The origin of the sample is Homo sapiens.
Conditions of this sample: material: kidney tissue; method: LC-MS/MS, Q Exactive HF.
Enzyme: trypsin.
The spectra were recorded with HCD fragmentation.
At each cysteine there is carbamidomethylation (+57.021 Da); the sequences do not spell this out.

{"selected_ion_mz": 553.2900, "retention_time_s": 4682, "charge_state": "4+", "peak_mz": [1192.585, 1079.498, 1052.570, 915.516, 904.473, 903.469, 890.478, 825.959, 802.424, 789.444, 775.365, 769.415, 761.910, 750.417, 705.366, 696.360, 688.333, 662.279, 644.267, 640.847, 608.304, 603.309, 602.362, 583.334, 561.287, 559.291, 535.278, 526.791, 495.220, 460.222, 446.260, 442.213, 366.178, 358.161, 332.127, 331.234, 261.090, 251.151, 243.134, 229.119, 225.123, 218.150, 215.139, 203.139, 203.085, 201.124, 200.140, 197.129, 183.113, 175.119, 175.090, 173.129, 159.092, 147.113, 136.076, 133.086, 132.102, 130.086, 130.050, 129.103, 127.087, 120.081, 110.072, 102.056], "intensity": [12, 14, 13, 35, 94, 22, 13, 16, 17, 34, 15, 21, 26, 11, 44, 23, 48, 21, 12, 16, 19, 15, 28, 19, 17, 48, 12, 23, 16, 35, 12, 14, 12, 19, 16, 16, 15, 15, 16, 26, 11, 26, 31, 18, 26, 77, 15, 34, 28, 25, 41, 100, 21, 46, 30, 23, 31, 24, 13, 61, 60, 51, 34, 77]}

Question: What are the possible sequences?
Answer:
  KAMEVEIEDLHLQIDDIAK (confidence 99%)

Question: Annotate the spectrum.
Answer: 102.056 imm E, 110.072 imm H, 129.103 y1-H2O, 130.086 y1-NH3, 147.113 y1, 183.113 b2-NH3, 200.140 b2, 201.124 y2-NH3, 218.150 y2, 331.234 y3, 332.127 int. AME, 358.161 int. EVE, 366.178 int. DLH, 442.213 b4-H2O, 446.260 y4, 460.222 b4, 495.220 int. EDLH, 526.791 y9^2, 559.291 b5, 561.287 y5, 583.334 y10^2, 640.847 y11^2, 688.333 b6, 705.366 y12^2, 761.910 y13^2, 802.424 y7, 915.516 y8, 1052.570 y9